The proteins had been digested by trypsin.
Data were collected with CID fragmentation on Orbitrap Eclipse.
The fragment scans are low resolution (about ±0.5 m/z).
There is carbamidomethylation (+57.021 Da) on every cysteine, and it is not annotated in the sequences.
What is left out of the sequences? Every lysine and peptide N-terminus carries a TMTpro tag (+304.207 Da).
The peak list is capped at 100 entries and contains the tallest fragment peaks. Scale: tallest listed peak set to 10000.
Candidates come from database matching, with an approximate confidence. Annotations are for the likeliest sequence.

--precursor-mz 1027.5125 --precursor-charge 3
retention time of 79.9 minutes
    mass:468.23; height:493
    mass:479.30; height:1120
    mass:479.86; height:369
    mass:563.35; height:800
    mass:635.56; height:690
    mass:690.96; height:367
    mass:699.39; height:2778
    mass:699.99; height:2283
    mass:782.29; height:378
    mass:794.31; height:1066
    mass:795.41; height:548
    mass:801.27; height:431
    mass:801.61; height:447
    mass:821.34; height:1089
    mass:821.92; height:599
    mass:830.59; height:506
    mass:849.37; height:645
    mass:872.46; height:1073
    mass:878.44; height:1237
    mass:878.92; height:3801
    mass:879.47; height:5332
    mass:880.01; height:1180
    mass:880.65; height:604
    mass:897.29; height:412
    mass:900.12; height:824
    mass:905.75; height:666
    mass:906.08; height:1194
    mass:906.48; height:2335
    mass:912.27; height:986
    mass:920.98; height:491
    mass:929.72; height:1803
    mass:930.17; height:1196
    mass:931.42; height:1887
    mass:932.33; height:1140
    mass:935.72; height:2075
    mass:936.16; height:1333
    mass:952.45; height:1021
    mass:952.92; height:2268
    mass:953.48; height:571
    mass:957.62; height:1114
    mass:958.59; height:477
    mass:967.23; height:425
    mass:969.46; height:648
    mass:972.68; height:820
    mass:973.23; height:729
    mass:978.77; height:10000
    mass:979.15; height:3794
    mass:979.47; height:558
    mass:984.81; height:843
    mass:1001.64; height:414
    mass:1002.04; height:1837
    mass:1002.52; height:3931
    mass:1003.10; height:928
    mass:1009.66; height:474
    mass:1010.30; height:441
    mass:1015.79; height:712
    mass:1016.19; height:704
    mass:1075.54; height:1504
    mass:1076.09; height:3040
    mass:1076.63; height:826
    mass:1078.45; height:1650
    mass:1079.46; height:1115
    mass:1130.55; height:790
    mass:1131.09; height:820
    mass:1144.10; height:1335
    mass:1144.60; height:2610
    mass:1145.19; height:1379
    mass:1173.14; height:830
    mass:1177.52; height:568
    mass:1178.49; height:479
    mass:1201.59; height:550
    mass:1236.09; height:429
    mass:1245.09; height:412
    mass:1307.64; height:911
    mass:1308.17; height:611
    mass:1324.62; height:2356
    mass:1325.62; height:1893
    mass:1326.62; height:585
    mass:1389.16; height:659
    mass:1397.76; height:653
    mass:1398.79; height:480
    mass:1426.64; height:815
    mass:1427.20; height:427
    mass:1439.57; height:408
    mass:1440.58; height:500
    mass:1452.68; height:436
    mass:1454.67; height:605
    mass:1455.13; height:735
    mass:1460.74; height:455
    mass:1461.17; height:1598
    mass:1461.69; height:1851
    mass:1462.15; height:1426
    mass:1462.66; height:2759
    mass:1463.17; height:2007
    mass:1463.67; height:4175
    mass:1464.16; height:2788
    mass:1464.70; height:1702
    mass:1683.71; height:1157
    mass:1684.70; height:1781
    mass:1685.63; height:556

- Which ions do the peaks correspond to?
  b1 = 468.23, b3^2 = 479.30, b5^2 = 563.35, b7^2 = 635.56, b8^2 = 699.39, y9 = 794.31, y9 M+1 = 795.41, b20^3 = 878.44, b11^2 = 879.47, y17^2 = 906.48, y10 = 931.42, y10 M+1 = 932.33, b22^3 = 935.72, b12^2 = 952.92, b3 = 957.62, b3 M+1 = 958.59, y19^2 or b23^3 = 978.77, b13^2 = 1002.52, b14^2 = 1075.54, y11 = 1078.45, y11 M+1 = 1079.46, b15^2 = 1144.60, y12 = 1177.52, y12 M+1 = 1178.49, y13 = 1324.62, y13 M+1 = 1325.62, b8 = 1397.76, b8 M+1 = 1398.79, y14 = 1439.57, y16 = 1683.71

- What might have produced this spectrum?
  YGKPAGSQPFDFVFHGGSGSTAEE
Estimated probability: 99%

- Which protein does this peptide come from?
  Fructose-bisphosphate aldolase (KY5_4254, A0A291QCC4), residues 238 to 261.

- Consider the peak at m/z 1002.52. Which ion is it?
  You are looking at b13^2 at m/z 1002.52, which corresponds to the first 13 residues (YGKPAGSQPFDFV), charge 2+.